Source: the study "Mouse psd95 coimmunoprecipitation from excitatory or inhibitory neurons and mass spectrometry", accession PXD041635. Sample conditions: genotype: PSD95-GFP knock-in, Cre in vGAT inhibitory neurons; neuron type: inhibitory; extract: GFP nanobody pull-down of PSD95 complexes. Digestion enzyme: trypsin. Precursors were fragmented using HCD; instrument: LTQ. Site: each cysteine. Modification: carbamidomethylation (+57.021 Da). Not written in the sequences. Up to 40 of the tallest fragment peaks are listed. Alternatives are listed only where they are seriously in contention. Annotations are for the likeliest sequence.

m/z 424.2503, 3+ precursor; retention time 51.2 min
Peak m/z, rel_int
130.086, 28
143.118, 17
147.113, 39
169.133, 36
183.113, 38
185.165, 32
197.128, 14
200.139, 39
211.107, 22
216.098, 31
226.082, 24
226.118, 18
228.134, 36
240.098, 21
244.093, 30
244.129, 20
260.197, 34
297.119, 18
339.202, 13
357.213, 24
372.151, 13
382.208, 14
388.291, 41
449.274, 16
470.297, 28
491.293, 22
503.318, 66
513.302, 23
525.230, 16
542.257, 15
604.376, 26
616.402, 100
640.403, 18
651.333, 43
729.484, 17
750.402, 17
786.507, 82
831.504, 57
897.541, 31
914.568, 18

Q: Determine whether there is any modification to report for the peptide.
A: The answer is no.

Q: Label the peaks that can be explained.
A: 147.113 y1; 260.197 y2; 388.291 y3; 503.318 y4; 616.402 y5; 729.484 y6; 786.507 y7; 914.568 y8; 228.134 b2; 542.257 b5; 130.086 y1-NH3; 897.541 y8-NH3; 449.274 y8-NH3++; 513.302 y9-H2O++; 211.107 b2-NH3; 525.230 b5-NH3; 200.139 a2; 216.098 internal NE-CO; 226.082 internal NE-H2O; 244.093 internal NE; 244.129 internal DK; 357.213 internal LDK; 372.151 internal NEQ; 470.297 internal LLDK

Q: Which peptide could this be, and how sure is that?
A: LNEQGLLDKLK [99%]

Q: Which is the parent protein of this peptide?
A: Glutamate receptor 2 (Gria2, P23819), residues 774 to 784 (shared; other genes: 4).

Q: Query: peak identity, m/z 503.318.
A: Identity of m/z 503.318: y4 - the last 4 residues (DKLK), charge 1+.

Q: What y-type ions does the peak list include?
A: y1, y2, y3, y4, y5, y6, y7 and y8.